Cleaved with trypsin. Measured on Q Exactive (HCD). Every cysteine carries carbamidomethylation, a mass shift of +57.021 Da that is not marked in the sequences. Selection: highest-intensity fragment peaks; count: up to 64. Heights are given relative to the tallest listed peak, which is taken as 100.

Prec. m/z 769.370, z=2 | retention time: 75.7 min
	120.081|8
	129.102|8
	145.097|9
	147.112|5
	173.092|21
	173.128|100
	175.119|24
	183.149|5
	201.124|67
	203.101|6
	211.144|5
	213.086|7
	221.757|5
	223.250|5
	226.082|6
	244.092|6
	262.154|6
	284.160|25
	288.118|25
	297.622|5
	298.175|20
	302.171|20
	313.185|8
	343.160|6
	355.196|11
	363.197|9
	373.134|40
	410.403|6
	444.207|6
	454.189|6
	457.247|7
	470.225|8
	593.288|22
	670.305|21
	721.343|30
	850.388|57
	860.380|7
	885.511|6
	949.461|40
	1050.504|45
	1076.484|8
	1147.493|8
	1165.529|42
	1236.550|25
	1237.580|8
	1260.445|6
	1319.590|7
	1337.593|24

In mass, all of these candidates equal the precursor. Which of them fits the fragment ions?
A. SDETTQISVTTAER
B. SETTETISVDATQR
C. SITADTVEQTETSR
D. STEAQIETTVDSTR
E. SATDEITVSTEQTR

It's C: SITADTVEQTETSR. Tally of matched b and y ions: 1 for A, 1 for B, 13 for C, 2 for D and 2 for E.

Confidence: 0.99
Fragment assignments: 145.097 [internal-TA-CO]; 173.092 [internal-TA]; 173.128 [a2+]; 175.119 [y1+]; 201.124 [b2+]; 262.154 [y2+]; 284.160 [b3-H2O+]; 288.118 [internal-TAD]; 302.171 [b3+]; 355.196 [b4-H2O+]; 363.197 [y3+]; 470.225 [b5-H2O+]; 593.288 [y5+]; 721.343 [y6+]; 850.388 [y7+]; 949.461 [y8+]; 1050.504 [y9+]; 1165.529 [y10+]; 1236.550 [y11+]; 1319.590 [y12-H2O+]; 1337.593 [y12+]